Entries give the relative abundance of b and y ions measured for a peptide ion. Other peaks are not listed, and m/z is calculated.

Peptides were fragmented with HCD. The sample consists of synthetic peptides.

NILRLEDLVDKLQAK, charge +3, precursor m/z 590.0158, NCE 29
147.1128 8 y1
218.1499 7 y2
228.1343 12 b2
294.1974 10 y5++
346.2085 6 y3
351.7109 12 y6++
401.2451 16 y7++
427.7402 11 b7++
457.7871 45 y8++
459.2926 15 y4
484.2822 5 b8++
497.3195 2 b4
515.3006 7 y9++
587.3875 16 y5
610.4035 1 b5
636.3639 1 y11++
655.3774 3 b11++
702.4145 59 y6
711.9194 5 b12++
714.4145 6 y12++
739.4461 7 b6
770.9565 100 y13++
775.9487 8 b13++
801.4828 24 y7
811.4672 7 b14++
827.4985 10 y14++
854.4730 65 b7
914.5670 4 y8
967.5571 41 b8
1029.5939 3 y9
1066.6255 12 b9
1181.6525 11 b10

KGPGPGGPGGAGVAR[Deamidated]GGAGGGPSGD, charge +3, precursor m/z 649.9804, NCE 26
134.0448 28 y1
186.1237 10 b2
191.0663 84 y2
278.0983 12 y3
340.1979 4 b4
375.1510 70 y4
381.6983 2 b10++
417.2169 16 b11++
432.1725 29 y5
445.7276 36 b12++
489.1940 15 y6
494.2722 3 b6
495.2618 83 b13++
530.7803 53 b14++
546.2155 31 y7
551.2936 9 b7
609.3229 20 b15++
617.2526 8 y8
637.8336 9 b16++
666.3444 13 b17++
674.2740 10 y9
701.8629 21 b18++
730.3737 12 b19++
731.2955 49 y10
758.8844 24 b20++
762.3893 9 b10
787.3951 100 b21++
833.4265 21 b11
835.9215 5 b22++
879.4375 27 b23++
888.3806 7 y11
890.4479 60 b12
907.9482 1 b24++
959.4177 20 y12
989.5163 47 b13
1060.5535 21 b14
1115.5076 4 y14
1217.6385 7 b15
1274.6600 2 b16
1402.7186 1 b18

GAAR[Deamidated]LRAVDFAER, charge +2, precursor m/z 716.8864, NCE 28
175.1190 30 y1
200.1030 3 b3
375.1987 2 y3
482.2540 1 y8++
522.2671 100 y4
538.7960 3 y9++
626.3733 4 b6
637.2940 7 y5
652.8571 1 y11++
736.3624 4 y6
796.4788 1 b8
807.3995 10 y7
911.5057 81 b9
1058.5741 3 b10
1129.6113 4 b11
1258.6538 20 b12

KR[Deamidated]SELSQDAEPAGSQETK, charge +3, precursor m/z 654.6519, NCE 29
147.1128 1 y1
248.1605 4 y2
286.1874 2 b2
351.6927 2 b6++
373.2194 2 b3
409.2061 73 y8++
415.7220 2 b7++
473.2354 21 b8++
473.7274 9 y9++
502.2620 4 b4
505.2617 2 y4
508.7540 7 b9++
573.2753 4 b10++
592.2937 2 y5
615.3461 12 b5
621.8017 2 b11++
649.3151 17 y6
702.3781 7 b6
720.3522 13 y7
817.4050 100 y8
830.4366 4 b7
945.4636 11 b8
946.4476 13 y9
1016.5007 8 b9
1017.4847 9 y10
1132.5117 4 y11
1145.5433 14 b10

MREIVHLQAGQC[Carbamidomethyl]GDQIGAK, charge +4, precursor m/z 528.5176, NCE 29
147.1128 9 y1
218.1499 6 y2
275.1714 33 y3
316.1741 1 y6++
336.5200 2 b8+++
344.6848 1 y7++
360.1991 1 b9+++
379.2062 4 b10+++
383.7051 10 b6++
388.2554 22 y4
421.8924 5 b11+++
424.7002 15 y8++
440.2471 8 b7++
475.2360 5 b12+++
504.2764 43 b8++
516.3140 18 y5
530.2755 2 b4
539.7949 52 b9++
568.3057 80 b10++
629.3439 9 b5
631.3409 29 y6
632.3350 100 b11++
688.3624 67 y7
712.3503 6 b12++
740.8610 8 b13++
741.8596 2 y14++
766.4028 8 b6
798.3745 10 b14++
848.3931 26 y8
862.4038 12 b15++
879.4869 10 b7
1007.5455 3 b8
1135.6041 1 b10

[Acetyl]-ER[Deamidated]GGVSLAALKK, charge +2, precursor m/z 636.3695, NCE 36
147.1128 25 y1
275.2078 34 y2
329.1456 8 b2
365.7447 3 y7++
386.1670 6 b3
388.2918 17 y3
415.2789 3 y8++
443.1885 7 b4
443.7896 9 y9++
459.3289 23 y4
472.3004 18 y10++
499.2693 2 b10++
530.3661 30 y5
643.4501 21 y6
730.4822 100 y7
829.5505 15 y8
886.5720 34 y9
943.5935 97 y10

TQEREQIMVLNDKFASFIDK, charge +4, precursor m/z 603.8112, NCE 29
147.1128 11 y1
230.1135 23 b2
262.1397 18 y2
322.6536 3 b5++
375.2238 5 y3
386.6828 23 b6++
414.2185 3 y7++
443.2249 10 b7++
478.2660 7 y8++
508.7451 5 b8++
515.2573 3 b4
522.2922 4 y4
535.7795 4 y9++
558.2793 4 b9++
592.8010 20 y10++
609.3243 12 y5
644.2998 5 b5
649.3430 45 y11++
680.3614 18 y6
685.3629 7 y17+++
698.8772 57 y12++
728.3770 100 y18+++
764.3974 65 y13++
771.0632 26 y19+++
772.3584 41 b6
820.9395 15 y14++
827.4298 30 y7
885.4424 21 b7
955.5247 6 y8
1016.4830 8 b8
1019.5068 6 b17++
1070.5516 6 y9
1115.5514 5 b9
1184.5946 8 y10
1228.6354 2 b10
1297.6787 4 y11

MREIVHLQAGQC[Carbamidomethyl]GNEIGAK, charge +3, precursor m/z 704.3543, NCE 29
147.1128 13 y1
218.1499 4 y2
275.1714 34 y3
383.7051 98 b6++
388.2554 18 y4
440.2471 44 b7++
504.2764 100 b8++
530.2755 8 b4
539.7949 48 b9++
568.3057 21 b10++
616.7880 3 y12++
629.3439 49 b5
631.3409 3 y6
632.3350 24 b11++
673.3301 9 y13++
688.3624 18 y7
712.3503 12 b12++
740.8610 8 b13++
741.8596 14 y14++
766.4028 49 b6
791.3937 3 y15++
797.8825 15 b14++
848.3931 30 y8
862.4038 44 b15++
879.4869 24 b7
918.9458 9 b16++
947.4565 12 b17++
976.4517 10 y9
982.9751 8 b18++
1007.5455 9 b8
1033.4731 49 y10
1078.5826 2 b9
1104.5103 55 y11
1232.5688 22 y12
1345.6528 4 y13

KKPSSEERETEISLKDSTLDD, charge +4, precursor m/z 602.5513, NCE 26
129.1022 13 b2++
134.0448 44 y1
249.0717 69 y2
257.1972 12 b2
362.1558 2 y3
434.5493 7 b11+++
501.2546 5 b13+++
619.9899 5 b16+++
649.0006 6 b17+++
651.3203 32 b11++
657.3566 1 b6
682.6832 30 b18+++
707.8622 22 b12++
720.3779 41 b19+++
751.3783 14 b13++
758.7202 100 b20+++
793.3574 2 y7
807.9203 16 b14++
871.9678 7 b15++
906.4415 2 y8
929.4813 7 b16++
993.4735 4 y9

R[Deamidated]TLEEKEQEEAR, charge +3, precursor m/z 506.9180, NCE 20
246.1561 5 y2
259.1401 6 b2
316.6536 3 y5++
375.1987 5 y3
444.2271 2 b7++
445.2223 9 y7++
504.2412 10 y4
509.7436 34 y8++
574.2650 58 y9++
630.8069 100 y10++
632.2998 4 y5
637.2990 2 b10++
672.8175 4 b11++
681.3308 27 y11++
761.3424 1 y6

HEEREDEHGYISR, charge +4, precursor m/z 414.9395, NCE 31
175.1190 21 y1
188.1212 2 y3++
262.1510 47 y2
267.1088 22 b2
269.6528 4 y4++
276.6299 3 b4++
354.8127 47 b8+++
366.6930 14 y6++
373.8199 20 b9+++
375.2350 92 y3
398.6646 74 b6++
421.2022 2 y10+++
428.1743 3 b10+++
431.2143 6 y7++
463.1859 100 b7++
488.7278 2 y8++
507.2306 18 y12+++
531.7154 16 b8++
538.2984 40 y4
553.2491 2 y9++
560.2261 44 b9++
595.3198 88 y5
641.7578 4 b10++
796.3220 13 b6
925.3646 14 b7

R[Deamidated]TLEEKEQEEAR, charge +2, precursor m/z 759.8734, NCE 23
175.1190 2 y1
246.1561 10 y2
259.1401 3 b2
372.2242 1 b3
375.1987 5 y3
501.2668 4 b4
504.2412 1 y4
630.3093 3 b5
630.8069 10 y10++
632.2998 3 y5
681.3308 100 y11++
761.3424 10 y6
887.4469 2 b7
889.4374 8 y7
1018.4800 9 y8
1144.5481 1 b9
1147.5226 5 y9
1260.6067 4 y10
1273.5907 5 b10
1344.6278 1 b11
1361.6543 1 y11